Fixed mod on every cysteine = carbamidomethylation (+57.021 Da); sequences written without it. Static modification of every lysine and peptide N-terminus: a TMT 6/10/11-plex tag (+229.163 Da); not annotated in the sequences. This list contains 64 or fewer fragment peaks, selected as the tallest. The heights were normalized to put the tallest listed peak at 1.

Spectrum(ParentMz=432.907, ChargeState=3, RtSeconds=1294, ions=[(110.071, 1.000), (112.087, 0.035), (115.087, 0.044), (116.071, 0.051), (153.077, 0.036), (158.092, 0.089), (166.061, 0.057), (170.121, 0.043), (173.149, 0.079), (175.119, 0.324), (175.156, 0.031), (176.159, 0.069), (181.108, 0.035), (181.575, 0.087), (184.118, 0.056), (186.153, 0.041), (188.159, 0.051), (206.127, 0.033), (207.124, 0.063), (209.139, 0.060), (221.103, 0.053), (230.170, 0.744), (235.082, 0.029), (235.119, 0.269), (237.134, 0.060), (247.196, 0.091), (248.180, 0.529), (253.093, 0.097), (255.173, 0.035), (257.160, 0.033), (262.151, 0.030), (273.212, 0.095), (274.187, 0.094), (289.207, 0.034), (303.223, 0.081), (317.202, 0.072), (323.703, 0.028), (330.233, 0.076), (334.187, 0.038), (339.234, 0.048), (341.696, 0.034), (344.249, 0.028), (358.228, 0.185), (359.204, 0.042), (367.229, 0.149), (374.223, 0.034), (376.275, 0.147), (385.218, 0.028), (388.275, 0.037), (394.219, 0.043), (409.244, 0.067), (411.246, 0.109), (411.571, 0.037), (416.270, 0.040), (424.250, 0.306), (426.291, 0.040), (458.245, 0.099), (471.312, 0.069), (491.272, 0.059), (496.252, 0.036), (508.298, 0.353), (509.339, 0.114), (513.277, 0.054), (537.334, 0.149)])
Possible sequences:
1. HGIHDPHVR, probability 0.99
Modifications: only the fixed ones | Monoisotopic mass: 1295.7050 Da | Backbone bonds with an ion: 7 of 8 | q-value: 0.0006 | Organism: Mus musculus | Observed mass: 1295.699 Da
Labelled peaks: [(110.071, "imm(H)"), (112.087, "imm(R-NH3)"), (158.092, "y1-NH3"), (175.119, "y1"), (184.118, "b1++"), (206.127, "y3++"), (207.124, "internal-PH-CO"), (209.139, "internal-HV-CO"), (230.170, "cleaved tag"), (235.119, "internal-PH"), (237.134, "internal-HV"), (253.093, "internal-HD"), (257.160, "y2-NH3"), (274.187, "y2"), (334.187, "internal-PHV"), (339.234, "a1"), (367.229, "b1"), (394.219, "y3-NH3"), (411.246, "y3"), (424.250, "b2"), (491.272, "y4-NH3"), (508.298, "y4"), (509.339, "a3"), (537.334, "b3")]

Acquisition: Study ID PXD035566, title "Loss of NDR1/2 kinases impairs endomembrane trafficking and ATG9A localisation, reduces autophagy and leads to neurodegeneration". In terms of species, the sample is from Mus musculus. Conditions of this sample: strain: C57BL/6J background; material: hippocampus; time: postnatal day 20; extract: total proteome (phospho-enrichment flow-through), high-pH reversed-phase fraction; tmt mix: 5 control and 5 Ndr1/2 double knockout hippocampi; fraction: high-pH fraction 4. The proteins had been digested by trypsin. The peptide ions were fragmented by HCD; the mass spectrometer was Orbitrap Eclipse.